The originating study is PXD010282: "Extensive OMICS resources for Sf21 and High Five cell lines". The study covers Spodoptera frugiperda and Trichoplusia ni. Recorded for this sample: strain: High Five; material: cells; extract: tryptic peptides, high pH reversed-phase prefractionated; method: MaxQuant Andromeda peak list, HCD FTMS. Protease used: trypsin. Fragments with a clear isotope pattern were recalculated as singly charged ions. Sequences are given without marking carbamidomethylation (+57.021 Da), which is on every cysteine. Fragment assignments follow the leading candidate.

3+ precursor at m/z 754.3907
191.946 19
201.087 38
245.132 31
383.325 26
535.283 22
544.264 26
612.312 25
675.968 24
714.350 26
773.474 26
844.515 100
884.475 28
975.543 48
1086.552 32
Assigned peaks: 773.474 (y7) | 844.515 (y8 +A) | 975.543 (y9 +M) | 245.132 (b2 +MI) | 1086.552 (b10) | 201.087 (int. AE) | 714.350 (int. PKLDEM)
Candidate peptides:
* MIGPKLDEMAAEMADSIVVLK (confidence 90%)
PTMs: none
Chemical formula: C98H169N23O31S3
Theoretical neutral mass: 2260.1517 Da
Cleavages seen: 5 of 20
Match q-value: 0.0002
Measured neutral mass: 2260.150 Da